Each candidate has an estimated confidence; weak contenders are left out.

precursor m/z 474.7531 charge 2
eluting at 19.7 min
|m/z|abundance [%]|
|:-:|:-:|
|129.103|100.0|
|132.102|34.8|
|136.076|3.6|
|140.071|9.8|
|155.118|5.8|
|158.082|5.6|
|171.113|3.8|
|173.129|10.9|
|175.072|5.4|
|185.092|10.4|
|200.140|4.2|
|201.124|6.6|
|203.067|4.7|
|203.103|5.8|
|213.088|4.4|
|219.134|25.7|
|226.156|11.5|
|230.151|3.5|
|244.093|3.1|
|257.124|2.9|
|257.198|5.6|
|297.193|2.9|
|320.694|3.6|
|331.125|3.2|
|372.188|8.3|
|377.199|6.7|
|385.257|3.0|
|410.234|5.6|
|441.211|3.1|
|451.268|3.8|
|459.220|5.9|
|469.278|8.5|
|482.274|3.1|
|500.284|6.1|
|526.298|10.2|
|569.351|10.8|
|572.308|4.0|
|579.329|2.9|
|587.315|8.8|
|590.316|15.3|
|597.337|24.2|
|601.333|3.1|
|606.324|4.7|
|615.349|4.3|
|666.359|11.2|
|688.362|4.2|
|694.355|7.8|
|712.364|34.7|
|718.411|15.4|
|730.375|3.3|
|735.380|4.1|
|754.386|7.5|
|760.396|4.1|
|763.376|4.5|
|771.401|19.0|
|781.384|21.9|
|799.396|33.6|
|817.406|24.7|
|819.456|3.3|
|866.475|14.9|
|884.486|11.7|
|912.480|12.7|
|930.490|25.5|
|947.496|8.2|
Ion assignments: 132.10 = y1, 201.12 = y2-H2O, 203.10 = a2, 213.09 = b2-H2O, 219.13 = y2, 244.09 = GAD internal, 331.13 = GADS internal, 372.19 = KGAD internal, 385.26 = KKGA internal, 410.23 = y8²⁺, 469.28 = b4-H2O, 526.30 = b5-H2O, 572.31 = y6-H2O, 590.32 = y6, 597.34 = b6-H2O, 615.35 = b6, 712.36 = b7-H2O, 718.41 = y7, 730.38 = b7, 799.40 = b8-H2O, 817.41 = b8, 819.46 = y8
First choice: ETKKGADSL
Match confidence: 0.99
Molecular formula: C39H69N11O16
Precursor error: -0.8 ppm
Intensity explained: 41%
Bonds covered: 6 of 8
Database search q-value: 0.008
Precursor neutral mass: 947.492 Da

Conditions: The sample was taken from Homo sapiens. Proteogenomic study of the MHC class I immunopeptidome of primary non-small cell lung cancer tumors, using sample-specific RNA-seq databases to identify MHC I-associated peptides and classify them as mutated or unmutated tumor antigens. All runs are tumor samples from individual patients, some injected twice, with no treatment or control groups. Experimental condition: material: lung tumor tissue; clinical group: non-small cell lung carcinoma; extract: MHC class I immunoprecipitation (W6/32), eluted peptides. The experiment did not involve protease digestion of the sample. Data were collected on orbitrap.